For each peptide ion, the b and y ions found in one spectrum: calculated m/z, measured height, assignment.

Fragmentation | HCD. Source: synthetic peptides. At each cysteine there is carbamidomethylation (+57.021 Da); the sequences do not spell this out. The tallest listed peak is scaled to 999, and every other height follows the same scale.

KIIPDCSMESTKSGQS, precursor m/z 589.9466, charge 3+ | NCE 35
106.050	535	y1
234.108	54	y2
242.186	125	b2
355.270	999	b3
378.162	54	y4
506.257	285	y5
567.350	232	b5
607.305	392	y6
694.337	713	y7
707.285	125	y13^2
727.381	178	b6
814.413	553	b7
823.379	464	y8
945.453	161	b8
954.420	125	y9
1041.452	54	y10

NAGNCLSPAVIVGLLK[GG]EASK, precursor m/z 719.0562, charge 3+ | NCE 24
147.113	120	y1
186.087	410	b2
234.145	130	y2
243.109	110	b3
305.182	60	y3
357.152	250	b4
434.225	150	y4
451.769	60	y7^2
480.280	120	y8^2
517.182	100	b5
529.814	300	y9^2
586.356	140	y10^2
630.266	120	b6
635.890	60	y11^2
676.362	420	y5
717.298	70	b7
719.935	360	y13^2
763.451	659	y14^2
789.446	350	y6
819.993	400	y15^2
885.388	170	b9
900.008	509	y16^2
902.531	200	y7
957.030	280	y17^2
959.552	999	y8
984.457	440	b10
985.541	929	y18^2
1058.620	470	y9
1097.541	270	b11
1171.704	200	y10
1196.609	50	b12
1253.631	110	b13
1438.863	160	y13
1525.895	40	y14

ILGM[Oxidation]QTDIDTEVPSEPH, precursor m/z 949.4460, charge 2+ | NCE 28
156.077	180	y1
227.175	40	b2
253.130	599	y2
284.197	80	b3
382.172	40	y3
431.232	60	b4
469.204	40	y4
559.291	40	b5
566.257	999	y5
660.339	20	b6
665.325	130	y6
775.365	70	b7
794.368	10	y7
888.450	20	b8
895.416	40	y8
1003.477	20	b9
1010.443	80	y9
1123.527	40	y10
1238.554	40	y11
1332.635	20	b12
1339.601	40	y12